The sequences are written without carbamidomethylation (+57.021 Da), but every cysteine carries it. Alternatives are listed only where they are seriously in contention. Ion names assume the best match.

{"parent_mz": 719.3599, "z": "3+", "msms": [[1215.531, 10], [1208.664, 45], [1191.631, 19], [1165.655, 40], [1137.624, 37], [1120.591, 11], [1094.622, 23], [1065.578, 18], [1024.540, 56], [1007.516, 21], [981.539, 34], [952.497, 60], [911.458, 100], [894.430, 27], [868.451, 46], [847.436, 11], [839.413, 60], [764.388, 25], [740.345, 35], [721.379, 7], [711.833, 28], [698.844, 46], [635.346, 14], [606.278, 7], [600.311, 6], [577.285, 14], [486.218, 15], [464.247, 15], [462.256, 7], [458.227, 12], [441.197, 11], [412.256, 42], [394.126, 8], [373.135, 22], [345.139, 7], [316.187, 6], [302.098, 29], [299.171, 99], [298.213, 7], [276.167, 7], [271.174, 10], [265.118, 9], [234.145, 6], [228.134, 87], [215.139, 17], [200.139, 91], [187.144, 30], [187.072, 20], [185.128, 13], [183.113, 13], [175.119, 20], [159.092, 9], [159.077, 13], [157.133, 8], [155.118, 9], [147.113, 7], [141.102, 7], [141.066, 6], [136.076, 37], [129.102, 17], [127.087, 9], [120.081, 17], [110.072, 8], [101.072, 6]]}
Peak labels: 110.07 -> immonium H; 120.08 -> immonium F; 136.08 -> immonium Y; 175.12 -> y1; 187.14 -> a2; 215.14 -> b2; 600.31 -> y4; 721.38 -> b14 2+; 740.35 -> y12-NH3 2+; 1215.53 -> y9
Assignment: TLLSTGSPLAHESFDYVYR
Match confidence: 0.90
Formula: C98H146N24O31; Theoretical neutral mass: 2155.0586 Da; Share of listed intensity explained: 12%

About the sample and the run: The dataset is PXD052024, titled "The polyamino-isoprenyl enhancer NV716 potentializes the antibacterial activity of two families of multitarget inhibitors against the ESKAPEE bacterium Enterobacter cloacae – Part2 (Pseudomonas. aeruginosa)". Species sampled: Pseudomonas aeruginosa BWHPSA046. The sample: strain: PAO1; material: total cell lysate; extract: streptavidin enrichment of desthiobiotin-clicked proteins. Digested with trypsin. Instrument = Q Exactive Plus. Fragment m/z values are singly charged equivalents where a charge could be assigned, and as recorded otherwise.